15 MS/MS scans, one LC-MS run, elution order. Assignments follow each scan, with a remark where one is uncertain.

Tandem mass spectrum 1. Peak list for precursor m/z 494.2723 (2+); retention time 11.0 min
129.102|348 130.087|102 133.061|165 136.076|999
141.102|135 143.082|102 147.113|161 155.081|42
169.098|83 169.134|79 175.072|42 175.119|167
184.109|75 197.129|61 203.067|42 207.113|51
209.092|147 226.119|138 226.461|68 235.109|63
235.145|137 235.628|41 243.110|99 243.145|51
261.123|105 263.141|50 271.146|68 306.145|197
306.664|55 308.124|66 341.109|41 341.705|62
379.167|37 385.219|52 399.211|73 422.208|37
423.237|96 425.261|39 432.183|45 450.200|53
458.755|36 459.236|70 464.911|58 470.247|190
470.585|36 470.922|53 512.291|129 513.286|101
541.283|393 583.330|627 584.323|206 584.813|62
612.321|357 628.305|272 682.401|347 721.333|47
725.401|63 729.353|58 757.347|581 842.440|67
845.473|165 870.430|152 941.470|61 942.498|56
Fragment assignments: 175.119 y1 +R, 425.261 y3 +HL, 512.291 y4 +S, 583.330 y5 +A, 682.401 y6 +V, 341.705 y6²⁺, 845.473 y7 +Y, 423.237 y7²⁺, 458.755 y8²⁺ +A, 143.082 b2 +AA, 306.145 b3 +Y, 136.076 imm Y
Proposed sequence: AAYVASHLR
Probability correct: 99%
Likely also present: RVEQDELAAASHR, 3+, precursor 494.59. Ions: 385.219 b3, 399.211 y3, 470.247 y4, 541.283 y5, 612.321 y6, 628.305 b5, 757.347 b6, 870.430 b7, 941.470 b8

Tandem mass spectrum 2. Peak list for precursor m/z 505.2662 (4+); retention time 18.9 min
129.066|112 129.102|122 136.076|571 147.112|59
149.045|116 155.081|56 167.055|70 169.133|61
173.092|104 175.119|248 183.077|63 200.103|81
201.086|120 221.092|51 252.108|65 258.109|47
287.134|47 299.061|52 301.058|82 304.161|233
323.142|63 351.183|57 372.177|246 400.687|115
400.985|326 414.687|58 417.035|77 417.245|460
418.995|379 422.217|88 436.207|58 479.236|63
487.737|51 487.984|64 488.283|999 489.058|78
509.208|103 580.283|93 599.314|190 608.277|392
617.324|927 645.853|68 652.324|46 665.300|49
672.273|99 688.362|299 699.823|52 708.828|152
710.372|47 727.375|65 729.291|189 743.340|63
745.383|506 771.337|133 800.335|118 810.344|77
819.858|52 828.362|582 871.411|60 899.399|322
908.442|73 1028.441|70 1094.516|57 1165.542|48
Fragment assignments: 147.112 y1 +K, 645.853 y13²⁺, 710.372 y14²⁺ +E, 200.103 b2 +AQ, 599.314 b6, 129.102 y1-H2O, 183.077 b2-NH3
Proposed sequence: AQQVATEAAALHTNAHVASK
Probability correct: 60%

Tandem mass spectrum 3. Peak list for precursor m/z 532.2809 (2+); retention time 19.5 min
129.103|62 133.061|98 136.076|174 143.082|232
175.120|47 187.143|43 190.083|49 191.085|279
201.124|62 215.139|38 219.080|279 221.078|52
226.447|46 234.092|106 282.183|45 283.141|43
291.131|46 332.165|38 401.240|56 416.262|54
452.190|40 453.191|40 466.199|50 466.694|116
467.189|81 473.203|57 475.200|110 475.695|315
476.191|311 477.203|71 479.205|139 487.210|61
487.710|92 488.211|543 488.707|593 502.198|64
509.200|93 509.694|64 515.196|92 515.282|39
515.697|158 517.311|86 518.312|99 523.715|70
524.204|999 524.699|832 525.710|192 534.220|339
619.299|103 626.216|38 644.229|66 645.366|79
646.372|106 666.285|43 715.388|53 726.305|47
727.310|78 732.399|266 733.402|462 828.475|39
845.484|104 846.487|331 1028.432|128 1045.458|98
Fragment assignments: 175.120 y1 +R, 416.262 y4 +AVA, 517.311 y5 +T, 645.366 y6 +Q, 732.399 y7 +S, 845.484 y8 +L, 219.080 b2 +SM, 332.165 b3 +L, 191.085 a2
Proposed sequence: SMLSQTAVAR
Probability correct: 90%

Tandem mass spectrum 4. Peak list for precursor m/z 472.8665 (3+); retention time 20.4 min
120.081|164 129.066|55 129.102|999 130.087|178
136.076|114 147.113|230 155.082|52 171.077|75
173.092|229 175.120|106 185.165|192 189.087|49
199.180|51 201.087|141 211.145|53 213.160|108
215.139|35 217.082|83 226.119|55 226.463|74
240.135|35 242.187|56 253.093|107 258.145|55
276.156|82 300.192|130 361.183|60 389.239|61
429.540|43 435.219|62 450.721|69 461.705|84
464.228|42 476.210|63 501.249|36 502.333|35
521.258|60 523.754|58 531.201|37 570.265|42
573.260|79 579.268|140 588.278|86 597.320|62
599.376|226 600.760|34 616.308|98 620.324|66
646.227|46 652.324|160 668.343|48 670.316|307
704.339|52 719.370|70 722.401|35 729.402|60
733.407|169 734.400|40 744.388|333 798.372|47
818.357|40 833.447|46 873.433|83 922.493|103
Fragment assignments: 175.120 y1 +R, 361.183 y3 +AD, 476.210 y4 +D, 573.260 y5 +P, 670.316 y6 +P, 461.705 y8²⁺ +HD, 600.760 y10²⁺ +FM, 217.082 b2 +TD, 189.087 a2, 120.081 imm F
Proposed sequence: TDFMHDPPDADR
Probability correct: 99%

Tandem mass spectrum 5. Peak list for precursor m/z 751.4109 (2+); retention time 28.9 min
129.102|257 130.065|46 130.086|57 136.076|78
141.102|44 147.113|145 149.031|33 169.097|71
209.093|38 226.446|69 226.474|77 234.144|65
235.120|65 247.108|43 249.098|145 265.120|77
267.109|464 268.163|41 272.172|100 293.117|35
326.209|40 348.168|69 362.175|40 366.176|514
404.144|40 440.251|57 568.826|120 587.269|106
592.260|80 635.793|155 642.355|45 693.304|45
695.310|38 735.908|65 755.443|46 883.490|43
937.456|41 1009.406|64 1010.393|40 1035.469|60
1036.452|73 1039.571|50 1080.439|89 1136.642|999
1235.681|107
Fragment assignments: 272.172 y2 +PR, 642.355 y6, 755.443 y7 +I, 883.490 y8 +Q, 1136.642 y11 +PGV, 568.826 y11²⁺, 267.109 b2 +EH, 366.176 b3 +V, 249.098 b2-H2O, 348.168 b3-H2O
Proposed sequence: EHVPGVQIVAAEPR
Probability correct: 99%

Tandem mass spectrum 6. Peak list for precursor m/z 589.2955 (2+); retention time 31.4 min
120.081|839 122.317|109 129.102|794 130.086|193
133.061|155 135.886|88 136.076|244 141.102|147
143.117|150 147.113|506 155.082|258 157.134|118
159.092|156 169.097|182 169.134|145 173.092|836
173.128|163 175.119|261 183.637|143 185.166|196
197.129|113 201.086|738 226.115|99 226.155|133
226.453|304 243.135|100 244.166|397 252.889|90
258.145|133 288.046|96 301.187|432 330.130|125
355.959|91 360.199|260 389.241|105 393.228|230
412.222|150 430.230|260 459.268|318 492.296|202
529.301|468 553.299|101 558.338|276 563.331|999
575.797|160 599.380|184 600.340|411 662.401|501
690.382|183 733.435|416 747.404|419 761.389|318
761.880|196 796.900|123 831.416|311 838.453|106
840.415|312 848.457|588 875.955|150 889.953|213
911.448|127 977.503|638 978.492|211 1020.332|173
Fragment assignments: 175.119 y1 +R, 393.228 y3 +FA, 492.296 y4 +V, 563.331 y5 +A, 662.401 y6 +V, 733.435 y7 +A, 848.457 y8 +D, 977.503 y9 +E, 201.086 b2 +AE, 330.130 b3 +E, 173.092 a2, 120.081 imm F
Proposed sequence: AEEDAVAVFAR
Probability correct: 99%

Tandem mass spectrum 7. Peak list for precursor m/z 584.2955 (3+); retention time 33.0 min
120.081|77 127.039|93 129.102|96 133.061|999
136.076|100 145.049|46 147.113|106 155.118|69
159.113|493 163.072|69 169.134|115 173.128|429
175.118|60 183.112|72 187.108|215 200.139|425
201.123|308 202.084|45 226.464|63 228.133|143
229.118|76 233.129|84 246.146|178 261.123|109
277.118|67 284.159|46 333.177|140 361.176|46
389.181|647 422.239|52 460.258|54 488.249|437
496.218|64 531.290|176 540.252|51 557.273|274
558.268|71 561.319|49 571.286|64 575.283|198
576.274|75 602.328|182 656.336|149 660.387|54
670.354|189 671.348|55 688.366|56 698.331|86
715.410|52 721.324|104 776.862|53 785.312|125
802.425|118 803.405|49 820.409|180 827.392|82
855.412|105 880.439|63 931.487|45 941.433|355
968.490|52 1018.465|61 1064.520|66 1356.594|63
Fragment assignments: 175.118 y1 +R, 361.176 y3 +DA, 531.290 y5 +GL, 602.328 y6 +A, 715.410 y7 +L, 931.487 y9 +ES, 496.218 b5, 721.324 b8 +PGA, 820.409 b9 +V, 575.283 b12²⁺ +ESL, 571.286 y12-NH3²⁺, 670.354 y14-NH3²⁺, 1018.465 b11-H2O
Proposed sequence: GHEATPGAVESLAGLDAR
Probability correct: 90%

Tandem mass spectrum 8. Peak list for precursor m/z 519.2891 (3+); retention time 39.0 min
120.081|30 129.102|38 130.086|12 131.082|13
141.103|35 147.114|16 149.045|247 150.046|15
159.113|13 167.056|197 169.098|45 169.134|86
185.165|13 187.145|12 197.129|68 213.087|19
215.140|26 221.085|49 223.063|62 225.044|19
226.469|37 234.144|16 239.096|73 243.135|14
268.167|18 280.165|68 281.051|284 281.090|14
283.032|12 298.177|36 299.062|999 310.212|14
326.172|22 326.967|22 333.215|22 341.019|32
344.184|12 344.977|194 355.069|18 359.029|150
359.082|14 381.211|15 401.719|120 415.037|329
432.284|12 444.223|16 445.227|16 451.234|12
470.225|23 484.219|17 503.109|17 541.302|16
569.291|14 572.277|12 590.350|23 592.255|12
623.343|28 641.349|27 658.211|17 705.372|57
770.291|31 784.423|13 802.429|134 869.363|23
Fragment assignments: 147.114 y1 +K, 234.144 y2 +S, 333.215 y3 +V, 432.284 y4 +V, 590.350 y6 +GT, 705.372 y7 +D, 802.429 y8 +P, 401.719 y8²⁺, 243.135 b2 +EI, 344.184 b3 +T, 641.349 b6 +PVT, 129.102 y1-H2O, 130.086 y1-NH3, 784.423 y8-H2O, 326.172 b3-H2O, 623.343 b6-H2O, 215.140 a2
Proposed sequence: EITPVTLPDGTVVSK
Probability correct: 90%

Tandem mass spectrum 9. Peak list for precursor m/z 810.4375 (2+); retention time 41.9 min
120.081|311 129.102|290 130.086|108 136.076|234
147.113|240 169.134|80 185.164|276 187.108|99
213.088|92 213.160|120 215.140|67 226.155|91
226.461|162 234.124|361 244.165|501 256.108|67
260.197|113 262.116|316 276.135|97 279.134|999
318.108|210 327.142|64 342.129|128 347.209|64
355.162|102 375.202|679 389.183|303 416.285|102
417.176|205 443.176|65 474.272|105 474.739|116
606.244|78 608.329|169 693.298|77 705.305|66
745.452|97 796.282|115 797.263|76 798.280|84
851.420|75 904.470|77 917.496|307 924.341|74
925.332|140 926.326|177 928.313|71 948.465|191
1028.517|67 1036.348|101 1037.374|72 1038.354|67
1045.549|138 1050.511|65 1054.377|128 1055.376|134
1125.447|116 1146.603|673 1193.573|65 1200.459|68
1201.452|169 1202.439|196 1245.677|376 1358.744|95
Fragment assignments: 147.113 y1 +K, 260.197 y2 +L, 416.285 y4 +GV, 745.452 y7 +ETV, 917.496 y9 +GD, 1045.549 y10 +Q, 1146.603 y11 +T, 1245.677 y12 +V, 1358.744 y13 +L, 262.116 b2 +NF, 375.202 b3 +L, 474.272 b4 +V, 129.102 y1-H2O, 130.086 y1-NH3, 1028.517 y10-NH3, 234.124 a2, 347.209 a3, 120.081 imm F
Proposed sequence: NFLVTQGDETVGVLK
Probability correct: 99%

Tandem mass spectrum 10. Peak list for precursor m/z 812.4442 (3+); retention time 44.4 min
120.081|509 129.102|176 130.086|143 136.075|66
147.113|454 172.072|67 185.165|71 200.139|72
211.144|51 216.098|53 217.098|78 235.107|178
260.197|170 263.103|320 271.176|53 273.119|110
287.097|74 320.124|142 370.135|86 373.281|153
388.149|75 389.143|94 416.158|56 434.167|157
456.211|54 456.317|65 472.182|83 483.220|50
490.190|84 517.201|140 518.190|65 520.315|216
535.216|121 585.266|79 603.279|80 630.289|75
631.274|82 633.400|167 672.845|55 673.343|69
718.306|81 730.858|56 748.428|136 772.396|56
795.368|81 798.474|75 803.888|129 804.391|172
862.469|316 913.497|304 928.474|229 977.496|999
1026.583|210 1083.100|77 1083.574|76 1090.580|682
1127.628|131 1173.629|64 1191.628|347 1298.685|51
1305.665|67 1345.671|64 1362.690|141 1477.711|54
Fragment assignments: 147.113 y1 +K, 928.474 y18²⁺, 200.139 b2 +AK, 271.176 b3 +A, 129.102 y1-H2O, 130.086 y1-NH3, 1173.629 y23-H2O²⁺, 1127.628 b12-NH3, 120.081 imm F
Proposed sequence: AKAPLVPGTPDPVKDADEVVAFAK
Probability correct: 60%

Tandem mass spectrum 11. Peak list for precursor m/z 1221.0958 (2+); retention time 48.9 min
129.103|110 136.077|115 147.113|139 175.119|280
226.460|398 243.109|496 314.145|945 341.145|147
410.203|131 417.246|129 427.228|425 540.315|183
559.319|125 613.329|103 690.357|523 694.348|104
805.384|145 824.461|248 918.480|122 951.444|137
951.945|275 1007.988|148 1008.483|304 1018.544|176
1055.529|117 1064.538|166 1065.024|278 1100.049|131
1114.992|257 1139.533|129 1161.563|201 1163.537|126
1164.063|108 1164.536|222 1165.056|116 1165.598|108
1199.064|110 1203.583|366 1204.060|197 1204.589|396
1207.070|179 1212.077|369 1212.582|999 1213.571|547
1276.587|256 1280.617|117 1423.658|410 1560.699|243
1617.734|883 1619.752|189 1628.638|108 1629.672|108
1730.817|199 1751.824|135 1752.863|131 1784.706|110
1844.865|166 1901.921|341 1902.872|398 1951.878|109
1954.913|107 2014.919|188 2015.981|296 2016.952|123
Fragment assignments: 175.119 y1 +R, 417.246 y3 +LE, 559.319 y5 +AA, 690.357 y6 +M, 805.384 y7 +D, 918.480 y8 +I, 1161.563 y10 +NE, 1276.587 y11 +D, 1423.658 y12 +F, 1560.699 y13 +H, 1617.734 y14 +G, 1730.817 y15 +I, 1844.865 y16 +N, 951.444 y17²⁺ +G, 1007.988 y18²⁺ +L, 1064.538 y19²⁺ +I, 1100.049 y20²⁺ +A, 1164.063 y21²⁺ +Q, 243.109 b2 +NQ, 314.145 b3 +A, 427.228 b4 +I, 540.315 b5 +L, 824.461 b8 +GNI, 1018.544 b10 +GH, 1165.598 b11 +F, 1280.617 b12 +D, 1751.824 b16, 1055.529 y19-H2O²⁺, 410.203 b4-NH3, 694.348 b7-NH3, 1212.077 precursor-H2O²⁺, 1212.582 precursor-NH3²⁺, 951.945 y17²⁺ isotope, 1008.483 y18²⁺ isotope
Proposed sequence: NQAILGNIGHFDNEIDMAALER
Probability correct: 99%

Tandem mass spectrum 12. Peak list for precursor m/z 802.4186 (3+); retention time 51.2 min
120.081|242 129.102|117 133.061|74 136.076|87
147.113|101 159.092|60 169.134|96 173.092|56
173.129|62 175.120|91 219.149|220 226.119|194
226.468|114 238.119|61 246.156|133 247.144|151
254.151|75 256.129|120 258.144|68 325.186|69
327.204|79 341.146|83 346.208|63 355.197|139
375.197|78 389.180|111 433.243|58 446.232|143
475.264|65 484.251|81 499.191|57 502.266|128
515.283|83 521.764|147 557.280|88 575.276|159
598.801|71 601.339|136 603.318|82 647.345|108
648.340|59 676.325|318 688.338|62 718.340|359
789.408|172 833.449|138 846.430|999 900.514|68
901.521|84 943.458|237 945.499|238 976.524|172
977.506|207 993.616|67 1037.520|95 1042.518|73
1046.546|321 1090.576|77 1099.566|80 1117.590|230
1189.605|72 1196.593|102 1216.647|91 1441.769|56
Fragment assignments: 175.120 y1 +R, 246.156 y2 +A, 375.197 y3 +E, 446.232 y4 +A, 575.276 y5 +E, 676.325 y6 +T, 789.408 y7 +L, 846.430 y8 +G, 945.499 y9 +V, 1046.546 y10 +T, 1117.590 y11 +A, 1216.647 y12 +V, 1441.769 y14 +PQ, 247.144 b2 +FV, 502.266 b5 +PSA, 601.339 b6 +V, 1099.566 y11-H2O, 484.251 b5-H2O, 219.149 a2, 226.119 PQ internal, 238.119 PSA-H2O internal, 256.129 PSA internal, 258.144 SAV internal, 325.186 PQV internal, 341.146 DPQ internal, 355.197 VPSA internal, 120.081 imm F
Proposed sequence: FVPSAVFTDPQVATVGLTEAEAR
Probability correct: 99%
Likely also present: ATFIVDPNNEVQFVSVTAGSVGR, 3+, precursor 803.08. Ions: 173.092 b2, 433.243 b4, 475.264 y5, 647.345 y7, 833.449 y9

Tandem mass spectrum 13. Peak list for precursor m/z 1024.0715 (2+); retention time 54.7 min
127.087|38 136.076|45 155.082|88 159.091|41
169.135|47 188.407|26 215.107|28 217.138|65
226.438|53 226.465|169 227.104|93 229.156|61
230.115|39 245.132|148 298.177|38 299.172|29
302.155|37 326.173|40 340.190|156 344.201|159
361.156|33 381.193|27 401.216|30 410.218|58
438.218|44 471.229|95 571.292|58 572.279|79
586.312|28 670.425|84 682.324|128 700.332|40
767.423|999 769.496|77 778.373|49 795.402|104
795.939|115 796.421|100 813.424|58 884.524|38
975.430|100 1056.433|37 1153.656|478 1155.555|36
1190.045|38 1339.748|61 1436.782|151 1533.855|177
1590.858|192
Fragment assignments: 670.425 y6, 769.496 y7 +V, 884.524 y8 +D, 1153.656 y11 +PTA, 1339.748 y12 +W, 1436.782 y13 +P, 1533.855 y14 +P, 767.423 y14²⁺, 1590.858 y15 +G, 795.939 y15²⁺, 245.132 b2 +ML, 344.201 b3 +V, 217.138 a2, 127.087 GP-CO internal, 155.082 GP internal, 381.193 PPW internal, 438.218 GPPW internal, 159.091 imm W
Proposed sequence: MLVIGPPWPTADVPVSVLR
Probability correct: 99%

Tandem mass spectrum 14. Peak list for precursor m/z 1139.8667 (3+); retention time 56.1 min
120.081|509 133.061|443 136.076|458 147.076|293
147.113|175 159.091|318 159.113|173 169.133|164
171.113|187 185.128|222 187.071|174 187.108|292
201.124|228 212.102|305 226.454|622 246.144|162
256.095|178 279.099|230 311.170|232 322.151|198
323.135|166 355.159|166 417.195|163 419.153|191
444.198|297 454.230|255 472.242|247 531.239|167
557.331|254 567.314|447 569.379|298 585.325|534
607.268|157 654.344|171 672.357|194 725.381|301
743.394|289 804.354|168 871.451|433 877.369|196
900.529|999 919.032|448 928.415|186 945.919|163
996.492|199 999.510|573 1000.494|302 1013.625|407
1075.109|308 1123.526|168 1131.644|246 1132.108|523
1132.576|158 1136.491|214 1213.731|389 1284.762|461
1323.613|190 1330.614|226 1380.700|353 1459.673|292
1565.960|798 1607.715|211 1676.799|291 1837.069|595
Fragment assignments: 147.076 y2 +AG, 246.144 y3 +V, 185.128 b2 +AL, 472.242 b5 +TEG, 585.325 b6 +L, 672.357 b7 +S, 743.394 b8 +A, 871.451 b9 +Q, 999.510 b10 +Q, 1330.614 b13 +SDE, 1459.673 b14 +E, 454.230 b5-H2O, 567.314 b6-H2O, 654.344 b7-H2O, 725.381 b8-H2O, 557.331 a6, 417.195 STLD internal, 120.081 imm F, 136.076 imm Y
Proposed sequence: ALTEGLSAQQSDEEFNSTLDASIQSIYDASVAG
Probability correct: 90%

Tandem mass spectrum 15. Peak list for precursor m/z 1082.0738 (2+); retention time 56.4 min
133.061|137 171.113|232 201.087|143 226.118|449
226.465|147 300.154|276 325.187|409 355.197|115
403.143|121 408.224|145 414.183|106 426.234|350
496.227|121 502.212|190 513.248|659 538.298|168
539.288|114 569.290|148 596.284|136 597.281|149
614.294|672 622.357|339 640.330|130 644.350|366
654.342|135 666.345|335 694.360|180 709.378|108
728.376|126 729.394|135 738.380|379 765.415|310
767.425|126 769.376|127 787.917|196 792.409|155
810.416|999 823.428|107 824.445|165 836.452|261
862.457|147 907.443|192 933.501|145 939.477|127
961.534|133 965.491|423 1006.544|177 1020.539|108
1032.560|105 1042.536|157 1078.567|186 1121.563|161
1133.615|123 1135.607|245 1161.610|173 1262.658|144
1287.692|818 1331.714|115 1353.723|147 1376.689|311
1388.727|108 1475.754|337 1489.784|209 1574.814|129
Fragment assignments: 1353.723 y14, 414.183 b4, 513.248 b5 +V, 614.294 b6 +T, 810.416 b8 +PV, 1006.544 b10 +PV, 1121.563 b11 +D, 1376.689 b14 +PSA, 1475.754 b15 +V, 1574.814 b16 +V, 496.227 b5-NH3, 596.284 b6-H2O, 792.409 b8-H2O, 300.154 VAE internal, 325.187 PQV internal, 355.197 PSAV internal, 426.234 PQVT internal, 622.357 PQVTPV internal
Proposed sequence: GMPQVTPVPVDPSAVVAELGLS
Probability correct: 90%

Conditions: The sample: organism: Mycobacterium smegmatis; material: cell lysate immunoprecipitate; treatment: anti-FLAG pull-down; time: 12 h growth. Proteins were digested with trypsin. Instrument = orbitrap; fragmentation = HCD.